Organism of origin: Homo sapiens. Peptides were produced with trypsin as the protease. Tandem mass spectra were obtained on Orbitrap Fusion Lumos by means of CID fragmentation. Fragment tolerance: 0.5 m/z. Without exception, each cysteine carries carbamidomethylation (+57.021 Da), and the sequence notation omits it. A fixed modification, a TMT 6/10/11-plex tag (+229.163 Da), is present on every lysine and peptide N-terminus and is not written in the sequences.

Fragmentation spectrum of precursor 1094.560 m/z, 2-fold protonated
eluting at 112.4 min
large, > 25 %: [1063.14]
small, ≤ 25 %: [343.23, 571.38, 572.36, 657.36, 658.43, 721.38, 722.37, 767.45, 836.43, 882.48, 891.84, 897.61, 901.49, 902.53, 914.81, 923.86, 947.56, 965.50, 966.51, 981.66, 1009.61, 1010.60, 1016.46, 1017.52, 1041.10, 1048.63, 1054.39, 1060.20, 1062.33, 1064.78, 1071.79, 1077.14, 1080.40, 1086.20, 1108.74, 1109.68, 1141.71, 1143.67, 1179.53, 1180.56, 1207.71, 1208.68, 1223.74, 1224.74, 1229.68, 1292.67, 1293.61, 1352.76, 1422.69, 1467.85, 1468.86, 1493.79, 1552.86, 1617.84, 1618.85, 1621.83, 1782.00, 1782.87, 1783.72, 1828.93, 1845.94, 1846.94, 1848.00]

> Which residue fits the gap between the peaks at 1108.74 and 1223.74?
The gap amounts to 115.00; the matching residue is aspartate (D) at residue mass 115.03.

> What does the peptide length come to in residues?
17 residues long.

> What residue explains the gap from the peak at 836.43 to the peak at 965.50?
Spacing 129.07 -> glutamate (E), residue mass 129.04.

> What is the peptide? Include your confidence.
IPQQAELVDEDAM(+15.99)SQIR
How sure: 99%
Other possibilities: -

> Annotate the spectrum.
721.38	y6
836.43	y7
965.50	y8
1292.67	y11
1845.94	y16
343.23	b1
1108.74	b8
1223.74	b9
1352.76	b10
1467.85	b11
722.37	y6 isotope
966.51	y8 isotope
1293.61	y11 isotope

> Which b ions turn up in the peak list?
b1, b8, b9, b10 and b11.

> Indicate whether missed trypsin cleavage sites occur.
The peptide contains none.